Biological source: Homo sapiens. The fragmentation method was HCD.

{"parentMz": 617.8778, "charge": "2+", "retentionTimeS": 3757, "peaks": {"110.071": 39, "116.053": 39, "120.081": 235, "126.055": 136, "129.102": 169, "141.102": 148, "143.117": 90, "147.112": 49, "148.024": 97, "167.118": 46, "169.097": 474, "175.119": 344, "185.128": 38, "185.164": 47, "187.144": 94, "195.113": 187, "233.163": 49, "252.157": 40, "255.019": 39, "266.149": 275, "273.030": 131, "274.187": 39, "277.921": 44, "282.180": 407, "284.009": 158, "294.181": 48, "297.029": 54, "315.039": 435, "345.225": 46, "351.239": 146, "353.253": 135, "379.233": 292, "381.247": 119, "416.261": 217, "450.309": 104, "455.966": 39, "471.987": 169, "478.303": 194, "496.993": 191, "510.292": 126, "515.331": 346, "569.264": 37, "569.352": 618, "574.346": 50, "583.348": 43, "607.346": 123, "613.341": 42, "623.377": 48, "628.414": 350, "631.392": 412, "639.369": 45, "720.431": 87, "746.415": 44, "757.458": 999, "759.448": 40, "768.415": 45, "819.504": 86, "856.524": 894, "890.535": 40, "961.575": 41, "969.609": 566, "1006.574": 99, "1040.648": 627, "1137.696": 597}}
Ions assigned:
- y1, 175.119
- y2, 274.187
- y3, 345.225
- y4, 416.261
- y5, 515.331
- y6, 628.414
- y7, 757.458
- y8, 856.524
- y9, 969.609
- y10, 1040.648
- y11, 1137.696
- y11^2, 569.352
- b2, 195.113
- b3, 266.149
- b4, 379.233
- b5, 478.303
- b6, 607.346
- b7, 720.431
- b8, 819.504
- b9, 890.535
- b10, 961.575
- a2, 167.118
- a4, 351.239
- a5, 450.309
- internal PA-CO, 141.102
- internal PA, 169.097
- internal AL, 185.128
- internal PAL, 282.180
- internal PALV, 381.247
- internal PALVE, 510.292
- internal PALVEL, 623.377
Best hit: PPALVELVAAVR, probability 99%
PTMs: none; Molecular formula: C57H99N15O15; Calculated mass: 1233.7445 Da; Intensity explained: 72%; Protein match: Soluble scavenger receptor cysteine-rich domain-containing protein SSC5D (SSC5D, A1L4H1); Protein's organism: Homo sapiens; Residues whose order the peaks leave open: none